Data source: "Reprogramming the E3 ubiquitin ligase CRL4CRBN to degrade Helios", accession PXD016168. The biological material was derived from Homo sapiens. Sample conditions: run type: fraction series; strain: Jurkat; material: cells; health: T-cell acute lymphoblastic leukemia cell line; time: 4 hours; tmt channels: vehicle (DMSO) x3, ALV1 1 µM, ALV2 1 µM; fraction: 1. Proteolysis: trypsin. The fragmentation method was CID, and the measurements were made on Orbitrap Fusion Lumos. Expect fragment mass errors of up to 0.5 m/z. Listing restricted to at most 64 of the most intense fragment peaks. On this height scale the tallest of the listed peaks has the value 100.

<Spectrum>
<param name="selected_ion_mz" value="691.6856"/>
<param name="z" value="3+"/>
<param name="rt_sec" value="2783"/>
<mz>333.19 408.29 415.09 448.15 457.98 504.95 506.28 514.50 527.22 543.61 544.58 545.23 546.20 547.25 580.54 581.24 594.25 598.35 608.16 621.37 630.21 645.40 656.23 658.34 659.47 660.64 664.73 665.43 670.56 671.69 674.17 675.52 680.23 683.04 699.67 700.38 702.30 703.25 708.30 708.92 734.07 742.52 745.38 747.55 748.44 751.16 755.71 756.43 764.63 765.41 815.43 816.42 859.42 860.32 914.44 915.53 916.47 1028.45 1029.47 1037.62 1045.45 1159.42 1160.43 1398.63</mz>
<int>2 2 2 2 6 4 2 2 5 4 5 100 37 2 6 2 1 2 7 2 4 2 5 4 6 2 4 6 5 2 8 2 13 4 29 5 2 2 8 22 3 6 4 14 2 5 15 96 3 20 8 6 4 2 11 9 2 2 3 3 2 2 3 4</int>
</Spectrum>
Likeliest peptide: (tmt)-ATENGLVNGENSIPN(deam)GTR
Reliability: very strong, 98%
Modified residues: a TMT 6/10/11-plex tag on the N-terminus and deamidation on N15; Bond coverage: 9 of 17; Protein: Actin-histidine N-methyltransferase (SETD3, Q86TU7); Residues: 547-564; Order taken from the database: A1-G5, G9-E10, N15-R18
What each peak is:
mz,ion
448.15,y4
545.23,y5 +P
658.34,y6 +I
745.38,y7 +S
859.42,y8 +N
1045.45,y10 +GE
580.54,y11^2 +N
702.30,b5
815.43,b6 +L
914.44,b7 +V
664.73,b11^2
708.30,b12^2 +S
527.22,y5-H2O
1398.63,b12-NH3
699.67,b12-H2O^2
755.71,b13-H2O^2
546.20,y5 M+1
860.32,y8 M+1